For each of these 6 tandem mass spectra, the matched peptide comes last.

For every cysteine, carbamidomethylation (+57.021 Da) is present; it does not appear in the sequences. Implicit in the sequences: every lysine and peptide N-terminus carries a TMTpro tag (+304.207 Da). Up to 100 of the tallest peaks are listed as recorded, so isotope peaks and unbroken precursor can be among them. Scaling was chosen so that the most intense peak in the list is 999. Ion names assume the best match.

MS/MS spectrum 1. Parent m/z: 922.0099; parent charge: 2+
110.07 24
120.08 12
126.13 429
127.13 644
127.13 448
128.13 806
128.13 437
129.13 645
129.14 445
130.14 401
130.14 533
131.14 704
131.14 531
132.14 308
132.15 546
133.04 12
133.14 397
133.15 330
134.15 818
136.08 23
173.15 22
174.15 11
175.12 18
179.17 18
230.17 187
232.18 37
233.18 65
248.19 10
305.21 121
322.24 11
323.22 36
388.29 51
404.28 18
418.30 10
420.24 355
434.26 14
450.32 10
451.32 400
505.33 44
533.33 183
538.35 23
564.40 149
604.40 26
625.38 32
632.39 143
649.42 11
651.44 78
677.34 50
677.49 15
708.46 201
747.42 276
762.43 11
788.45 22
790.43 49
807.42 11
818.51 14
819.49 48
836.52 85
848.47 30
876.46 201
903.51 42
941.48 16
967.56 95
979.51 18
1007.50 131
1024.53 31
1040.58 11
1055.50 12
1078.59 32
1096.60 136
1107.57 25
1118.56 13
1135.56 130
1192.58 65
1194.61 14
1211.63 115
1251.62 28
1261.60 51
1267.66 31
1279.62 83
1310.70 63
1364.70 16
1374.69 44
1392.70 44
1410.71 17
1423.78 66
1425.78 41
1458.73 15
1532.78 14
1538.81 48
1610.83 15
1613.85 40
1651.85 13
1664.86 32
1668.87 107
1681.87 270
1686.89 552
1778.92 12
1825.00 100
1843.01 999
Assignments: reporter (126.13) | reporter (127.13) | reporter (127.13) | reporter (128.13) | reporter (128.13) | reporter (129.13) | reporter (129.14) | reporter (130.14) | reporter (130.14) | reporter (131.14) | reporter (131.14) | reporter (132.14) | reporter (132.15) | reporter (133.14) | reporter (133.15) | reporter (134.15) | tag ion (305.21) | b1 (420.24) | y1 (451.32) | a2 (505.33) | b2 (533.33) | y2 (564.40) | a3 (604.40) | b3 (632.39) | y3 (651.44) | y4 (708.46) | b4 (747.42) | y5-H2O (818.51) | y5-NH3 (819.49) | y5 (836.52) | a5 (848.47) | b5 (876.46) | y6 (967.56) | a6 (979.51) | b6 (1007.50) | y7-H2O (1078.59) | y7 (1096.60) | a7 (1107.57) | b7 (1135.56) | b8 (1192.58) | y8-NH3 (1194.61) | y8 (1211.63) | a9 (1251.62) | b9-H2O (1261.60) | b9 (1279.62) | y9 (1310.70) | a10 (1364.70) | b10-H2O (1374.69) | b10 (1392.70) | y10 (1423.78) | precursor (1843.01)
Ranking:
1) DIVDEMQGSLK: 99%
Mods: only the fixed ones
Calculated monoisotopic mass: 1842.0054 Da
Explained intensity: 85%
Precursor neutral mass: 1842.005 Da

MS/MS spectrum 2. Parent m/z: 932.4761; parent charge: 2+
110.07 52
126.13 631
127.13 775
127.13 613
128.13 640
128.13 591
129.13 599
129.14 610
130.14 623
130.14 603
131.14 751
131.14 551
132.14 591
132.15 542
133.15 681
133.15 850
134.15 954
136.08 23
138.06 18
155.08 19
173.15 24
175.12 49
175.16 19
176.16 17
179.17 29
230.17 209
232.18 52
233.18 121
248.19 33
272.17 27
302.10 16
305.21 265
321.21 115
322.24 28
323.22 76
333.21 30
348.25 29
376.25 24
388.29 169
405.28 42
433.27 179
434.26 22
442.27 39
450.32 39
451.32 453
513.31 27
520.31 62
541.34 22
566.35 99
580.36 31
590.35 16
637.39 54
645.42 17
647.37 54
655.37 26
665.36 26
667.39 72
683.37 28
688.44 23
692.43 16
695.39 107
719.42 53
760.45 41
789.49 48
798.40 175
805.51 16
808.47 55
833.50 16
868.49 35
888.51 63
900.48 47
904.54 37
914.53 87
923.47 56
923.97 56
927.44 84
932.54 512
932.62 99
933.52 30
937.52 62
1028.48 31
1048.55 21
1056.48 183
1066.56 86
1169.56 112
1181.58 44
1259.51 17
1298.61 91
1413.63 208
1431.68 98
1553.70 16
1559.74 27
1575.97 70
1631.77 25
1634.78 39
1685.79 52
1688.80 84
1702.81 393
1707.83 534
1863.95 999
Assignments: reporter (126.13) | reporter (127.13) | reporter (127.13) | reporter (128.13) | reporter (128.13) | reporter (129.13) | reporter (129.14) | reporter (130.14) | reporter (130.14) | reporter (131.14) | reporter (131.14) | reporter (132.14) | reporter (132.15) | reporter (133.15) | reporter (133.15) | reporter (134.15) | Y immonium (136.08) | tag ion (305.21) | a1 (405.28) | b1 (433.27) | y1 (451.32) | b2 (520.31) | y2 (566.35) | a3 (655.37) | b3-H2O (665.36) | b3 (683.37) | y3 (695.39) | b4 (798.40) | y4 (808.47) | precursor-H2O++ (923.47) | b5 (927.44) | y5 (937.52) | a6 (1028.48) | y6-H2O (1048.55) | b6 (1056.48) | y6 (1066.56) | b7 (1169.56) | y7 (1181.58) | b8 (1298.61) | b9 (1413.63) | y9 (1431.68) | precursor (1863.95)
Ranking:
1) QSYDEEIEDK: 99%
Mods: only the fixed ones
Calculated monoisotopic mass: 1862.9395 Da
Explained intensity: 78%
Precursor neutral mass: 1862.938 Da

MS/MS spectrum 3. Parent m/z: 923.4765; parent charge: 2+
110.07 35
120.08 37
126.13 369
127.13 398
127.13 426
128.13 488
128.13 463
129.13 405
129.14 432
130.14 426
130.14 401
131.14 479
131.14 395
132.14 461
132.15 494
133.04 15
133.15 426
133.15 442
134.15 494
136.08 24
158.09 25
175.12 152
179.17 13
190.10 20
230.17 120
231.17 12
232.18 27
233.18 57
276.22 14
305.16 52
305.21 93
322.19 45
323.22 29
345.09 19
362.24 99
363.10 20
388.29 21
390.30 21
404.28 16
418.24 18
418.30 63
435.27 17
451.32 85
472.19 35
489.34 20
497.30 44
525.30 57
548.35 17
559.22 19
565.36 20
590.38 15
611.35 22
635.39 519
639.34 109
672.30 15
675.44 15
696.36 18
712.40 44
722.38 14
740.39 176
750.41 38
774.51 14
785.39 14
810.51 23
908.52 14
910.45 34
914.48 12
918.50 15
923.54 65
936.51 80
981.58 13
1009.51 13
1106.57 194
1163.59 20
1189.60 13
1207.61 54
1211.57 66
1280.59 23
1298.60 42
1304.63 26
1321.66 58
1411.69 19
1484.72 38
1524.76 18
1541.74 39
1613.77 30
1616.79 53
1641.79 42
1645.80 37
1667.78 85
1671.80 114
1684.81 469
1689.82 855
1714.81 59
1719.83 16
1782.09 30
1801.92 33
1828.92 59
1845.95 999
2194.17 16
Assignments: F immonium (120.08) | reporter (126.13) | reporter (127.13) | reporter (127.13) | reporter (128.13) | reporter (128.13) | reporter (129.13) | reporter (129.14) | reporter (130.14) | reporter (130.14) | reporter (131.14) | reporter (131.14) | reporter (132.14) | reporter (132.15) | C(cam) immonium (133.04) | reporter (133.15) | reporter (133.15) | reporter (134.15) | Y immonium (136.08) | y1-NH3 (158.09) | y1 (175.12) | y2-NH3 (305.16) | tag ion (305.21) | y2 (322.19) | int CDS-H2O (345.09) | b1 (362.24) | int CDS (363.10) | y3-NH3 (418.24) | y3 (435.27) | int PVCD (472.19) | a2 (497.30) | b2 (525.30) | y4 (548.35) | int PVCDS (559.22) | a3 (611.35) | y5 (635.39) | b3 (639.34) | int PVCDSL (672.30) | a4 (712.40) | b4-H2O (722.38) | b4 (740.39) | y6 (750.41) | a6 (908.52) | y7 (910.45) | precursor-H2O++ (914.48) | b6-H2O (918.50) | b6 (936.51) | y8 (1009.51) | y9 (1106.57) | y10-H2O (1189.60) | y10 (1207.61) | b8 (1211.57) | b9-H2O (1280.59) | b9 (1298.60) | y11-NH3 (1304.63) | y11 (1321.66) | b10 (1411.69) | y12 (1484.72) | b11 (1524.76) | precursor (1845.95)
Ranking:
1) GYNTPVCDSLIFR: 99%
Mods: only the fixed ones
Calculated monoisotopic mass: 1844.9416 Da
Explained intensity: 79%
Precursor neutral mass: 1844.938 Da

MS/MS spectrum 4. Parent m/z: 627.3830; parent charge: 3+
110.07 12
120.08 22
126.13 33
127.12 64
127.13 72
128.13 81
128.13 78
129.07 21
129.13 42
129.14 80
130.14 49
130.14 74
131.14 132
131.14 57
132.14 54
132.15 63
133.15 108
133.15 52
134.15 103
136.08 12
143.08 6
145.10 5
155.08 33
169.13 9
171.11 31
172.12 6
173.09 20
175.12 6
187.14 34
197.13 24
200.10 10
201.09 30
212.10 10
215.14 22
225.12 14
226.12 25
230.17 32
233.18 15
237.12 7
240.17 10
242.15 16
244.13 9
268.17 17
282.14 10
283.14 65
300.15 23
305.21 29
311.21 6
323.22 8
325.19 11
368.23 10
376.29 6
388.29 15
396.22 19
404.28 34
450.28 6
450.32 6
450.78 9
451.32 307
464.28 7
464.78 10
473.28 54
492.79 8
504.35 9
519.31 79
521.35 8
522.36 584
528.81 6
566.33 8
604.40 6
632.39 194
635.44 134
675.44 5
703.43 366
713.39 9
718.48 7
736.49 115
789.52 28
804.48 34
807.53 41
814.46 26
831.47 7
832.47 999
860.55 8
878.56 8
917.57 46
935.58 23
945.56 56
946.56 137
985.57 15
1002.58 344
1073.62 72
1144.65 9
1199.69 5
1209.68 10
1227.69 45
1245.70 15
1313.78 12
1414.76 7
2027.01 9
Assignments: reporter (126.13) | reporter (127.12) | reporter (127.13) | reporter (128.13) | reporter (128.13) | int GA (129.07) | reporter (129.13) | reporter (129.14) | reporter (130.14) | reporter (130.14) | reporter (131.14) | reporter (131.14) | reporter (132.14) | reporter (132.15) | reporter (133.15) | reporter (133.15) | reporter (134.15) | int AA (143.08) | int AT-CO (145.10) | int AT-H2O (155.08) | int IG (171.11) | int IG isotope (172.12) | int AT (173.09) | int TL-CO (187.14) | int TL-H2O (197.13) | int GAA (200.10) | int AE (201.09) | int TL (215.14) | int AAT-H2O (226.12) | int IGA (242.15) | int AAT (244.13) | tag ion (305.21) | a1 (376.29) | b1 (404.28) | y1 (451.32) | y2-H2O (504.35) | b2 (519.31) | y2 (522.36) | a3 (604.40) | b3 (632.39) | y3 (635.44) | a4 (675.44) | b4 (703.43) | y4-H2O (718.48) | y4 (736.49) | y5-H2O (789.52) | a5 (804.48) | y5 (807.53) | b5-H2O (814.46) | b5 (832.47) | y6-H2O (860.55) | y6 (878.56) | y7-H2O (917.57) | y7 (935.58) | b6 (945.56) | b7 (1002.58) | b8 (1073.62) | b9 (1144.65) | b10-H2O (1227.69) | b10 (1245.70)
Ranking:
1) VDLAEIGAATLAK: 99%
Mods: only the fixed ones
Calculated monoisotopic mass: 1879.1276 Da
Explained intensity: 88%
Precursor neutral mass: 1879.127 Da

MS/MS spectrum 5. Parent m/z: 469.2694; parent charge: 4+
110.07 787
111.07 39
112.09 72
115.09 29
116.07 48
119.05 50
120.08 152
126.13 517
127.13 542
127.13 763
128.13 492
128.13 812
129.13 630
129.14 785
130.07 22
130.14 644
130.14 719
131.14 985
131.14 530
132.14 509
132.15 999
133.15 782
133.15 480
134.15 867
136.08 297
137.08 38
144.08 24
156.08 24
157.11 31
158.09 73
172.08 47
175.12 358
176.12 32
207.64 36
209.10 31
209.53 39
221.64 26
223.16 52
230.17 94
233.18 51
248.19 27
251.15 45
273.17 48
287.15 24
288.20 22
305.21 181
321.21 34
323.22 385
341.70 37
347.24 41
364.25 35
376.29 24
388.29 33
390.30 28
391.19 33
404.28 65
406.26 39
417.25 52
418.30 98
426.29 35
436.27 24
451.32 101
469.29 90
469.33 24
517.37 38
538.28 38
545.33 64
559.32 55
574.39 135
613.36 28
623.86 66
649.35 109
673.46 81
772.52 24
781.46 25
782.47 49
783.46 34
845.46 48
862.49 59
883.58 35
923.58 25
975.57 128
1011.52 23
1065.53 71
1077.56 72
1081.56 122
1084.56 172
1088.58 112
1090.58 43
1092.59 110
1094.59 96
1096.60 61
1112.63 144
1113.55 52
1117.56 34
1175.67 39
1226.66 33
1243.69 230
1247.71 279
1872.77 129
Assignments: H immonium (110.07) | H immonium isotope (111.07) | R-NH3 immonium (112.09) | F immonium (120.08) | reporter (126.13) | reporter (127.13) | reporter (127.13) | reporter (128.13) | reporter (128.13) | reporter (129.13) | reporter (129.14) | reporter (130.14) | reporter (130.14) | reporter (131.14) | reporter (131.14) | reporter (132.14) | reporter (132.15) | reporter (133.15) | reporter (133.15) | reporter (134.15) | y1-H2O (157.11) | y1-NH3 (158.09) | y1 (175.12) | y1 isotope (176.12) | tag ion (305.21) | b1 (406.26) | y5 (559.32) | y10++ (613.36) | b3 (649.35) | y7-NH3 (845.46) | y7 (862.49) | y8 (975.57) | y9 (1112.63)
Ranking:
1) TQDIHIFRPVTSR: 99%
Mods: only the fixed ones
Calculated monoisotopic mass: 1873.0495 Da
Explained intensity: 75%
Precursor neutral mass: 1873.048 Da

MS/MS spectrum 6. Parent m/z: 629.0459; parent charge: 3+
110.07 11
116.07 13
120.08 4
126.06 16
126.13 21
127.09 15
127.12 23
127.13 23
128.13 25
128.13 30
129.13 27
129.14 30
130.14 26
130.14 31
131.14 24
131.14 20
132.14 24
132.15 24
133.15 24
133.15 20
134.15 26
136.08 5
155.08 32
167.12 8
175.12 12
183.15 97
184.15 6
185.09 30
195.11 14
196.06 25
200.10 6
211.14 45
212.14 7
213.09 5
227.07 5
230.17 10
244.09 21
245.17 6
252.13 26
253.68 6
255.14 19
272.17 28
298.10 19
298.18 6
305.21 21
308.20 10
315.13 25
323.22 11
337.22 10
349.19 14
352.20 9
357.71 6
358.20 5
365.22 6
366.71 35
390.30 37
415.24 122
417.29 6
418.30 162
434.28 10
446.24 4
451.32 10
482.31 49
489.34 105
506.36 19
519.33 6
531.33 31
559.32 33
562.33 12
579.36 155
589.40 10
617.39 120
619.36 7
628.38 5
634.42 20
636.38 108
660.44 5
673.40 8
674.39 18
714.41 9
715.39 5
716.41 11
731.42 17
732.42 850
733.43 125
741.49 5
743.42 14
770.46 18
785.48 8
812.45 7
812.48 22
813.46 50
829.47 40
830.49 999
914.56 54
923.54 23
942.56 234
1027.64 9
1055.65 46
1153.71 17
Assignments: reporter (126.13) | int PG-CO (127.09) | reporter (127.12) | reporter (127.13) | reporter (128.13) | reporter (128.13) | reporter (129.13) | reporter (129.14) | reporter (130.14) | reporter (130.14) | reporter (131.14) | reporter (131.14) | reporter (132.14) | reporter (132.15) | reporter (133.15) | reporter (133.15) | reporter (134.15) | int PG (155.08) | int PP-CO (167.12) | y1 (175.12) | int PI-CO (183.15) | int PI-CO isotope (184.15) | int DP-CO (185.09) | int PP (195.11) | int AQ (200.10) | int PI (211.14) | int DP (213.09) | int QD (244.09) | int PPG (252.13) | y2-NH3 (255.14) | y2 (272.17) | tag ion (305.21) | int LPP (308.20) | int AQD (315.13) | int PPGP (349.19) | int LPPG (365.22) | a1 (390.30) | b1 (418.30) | int PPGPP (446.24) | y4 (482.31) | b2 (489.34) | int PPGPPI (559.32) | y5-NH3 (562.33) | y5 (579.36) | a3 (589.40) | b3 (617.39) | y6-NH3 (619.36) | y6 (636.38) | b4-H2O (714.41) | b4-NH3 (715.39) | y7-NH3 (716.41) | b4 (732.42) | b5-NH3 (812.45) | y8-NH3 (813.46) | b5 (829.47) | y8 (830.49) | a6 (914.56) | b6 (942.56) | a7 (1027.64) | b7 (1055.65) | y11 (1153.71)
Ranking:
1) IAQDPILPPGPPIPR: 99%
Mods: only the fixed ones
Calculated monoisotopic mass: 1884.1158 Da
Explained intensity: 85%
Precursor neutral mass: 1884.116 Da

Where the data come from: Organism of origin: Python bivittatus. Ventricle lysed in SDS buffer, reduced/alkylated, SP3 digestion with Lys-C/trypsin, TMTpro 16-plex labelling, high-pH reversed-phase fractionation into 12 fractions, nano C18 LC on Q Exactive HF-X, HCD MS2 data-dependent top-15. Digestion enzyme: trypsin. The instrument in this experiment was Q Exactive HF-X. Fragments with a clear isotope pattern were recalculated as singly charged ions.